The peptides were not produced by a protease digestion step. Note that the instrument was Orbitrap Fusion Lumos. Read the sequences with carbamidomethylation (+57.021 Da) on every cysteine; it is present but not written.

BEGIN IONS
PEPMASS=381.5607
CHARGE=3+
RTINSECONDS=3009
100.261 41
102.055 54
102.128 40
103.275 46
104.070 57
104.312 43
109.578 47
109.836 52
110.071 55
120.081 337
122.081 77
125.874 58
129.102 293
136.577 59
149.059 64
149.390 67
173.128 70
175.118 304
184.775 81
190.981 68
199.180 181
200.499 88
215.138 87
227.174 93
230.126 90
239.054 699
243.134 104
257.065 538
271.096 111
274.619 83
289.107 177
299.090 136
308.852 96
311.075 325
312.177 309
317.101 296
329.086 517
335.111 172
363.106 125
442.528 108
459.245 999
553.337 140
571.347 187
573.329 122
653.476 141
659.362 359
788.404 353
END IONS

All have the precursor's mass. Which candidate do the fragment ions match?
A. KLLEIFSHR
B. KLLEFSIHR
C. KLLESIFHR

Answer: C (KLLESIFHR). Matched b and y ions: 4 for A, 4 for B and 7 for C.

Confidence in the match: 99%
Peak identities:
- 175.118: y1
- 312.177: y2
- 459.245: y3
- 230.126: y3²⁺
- 659.362: y5
- 788.404: y6
- 571.347: b5
- 553.337: b5-H2O
- 102.055: imm E
- 110.071: imm H
- 120.081: imm F